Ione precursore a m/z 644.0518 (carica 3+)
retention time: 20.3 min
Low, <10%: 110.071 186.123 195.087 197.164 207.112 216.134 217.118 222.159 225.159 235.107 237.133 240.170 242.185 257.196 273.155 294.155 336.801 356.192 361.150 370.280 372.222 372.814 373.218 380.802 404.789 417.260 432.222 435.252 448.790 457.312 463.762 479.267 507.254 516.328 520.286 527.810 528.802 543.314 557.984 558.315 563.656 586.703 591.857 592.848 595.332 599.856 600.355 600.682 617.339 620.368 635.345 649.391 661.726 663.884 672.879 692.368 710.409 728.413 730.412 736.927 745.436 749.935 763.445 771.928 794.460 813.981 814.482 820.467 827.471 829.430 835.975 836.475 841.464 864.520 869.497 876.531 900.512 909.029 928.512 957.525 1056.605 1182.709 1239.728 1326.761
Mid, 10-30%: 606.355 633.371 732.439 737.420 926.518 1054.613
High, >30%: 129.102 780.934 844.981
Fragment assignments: 217.118 y2; 373.218 y3; 520.286 y4; 633.371 y5; 732.439 y6; 869.497 y7; 435.252 y7^2; 926.518 y8; 463.762 y8^2; 1054.613 y9; 527.810 y9^2; 1182.709 y10; 591.857 y10^2; 1239.728 y11; 620.368 y11^2; 1326.761 y12; 663.884 y12^2; 737.420 y13^2; 780.934 y14^2; 844.981 y15^2; 563.656 y15^3; 909.029 y16^2; 606.355 y16^3; 242.185 b2; 370.280 b3; 457.312 b4; 876.531 b8; 599.856 b11^2; 649.391 b12^2; 356.192 y3-17; 728.413 y13-18^2; 771.928 y14-18^2; 835.975 y15-18^2; 836.475 y15-17^2; 900.512 y16-17^2; 225.159 b2-17; 186.123 int. GK; 195.087 int. GH; 207.112 int. SF-28; 216.134 int. KS; 235.107 int. SF; 237.133 int. HV; 257.196 int. KK; 273.155 int. SGK; 294.155 int. GHV; 417.260 int. LFR; 516.328 int. VLFR; 110.071 immonium H; 600.355 b11^2 isotope
Best match: IKKSFSGKKGHVLFRPT
Reliability: very strong
Competing matches: none
Mods: none
Formula: C90H148N26O21
Calculated mass: 1929.1312 Da
Protein: Inter-alpha-trypsin inhibitor heavy chain H1 (ITIH1, P19827)
Protein's organism: Homo sapiens
Order not shown by the fragments: P16-T17

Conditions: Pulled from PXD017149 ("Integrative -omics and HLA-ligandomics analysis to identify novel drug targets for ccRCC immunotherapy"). Organism of origin: Homo sapiens. No protease digestion was performed before the peptides were measured. Spectra were acquired by HCD fragmentation; the instrument was LTQ Orbitrap.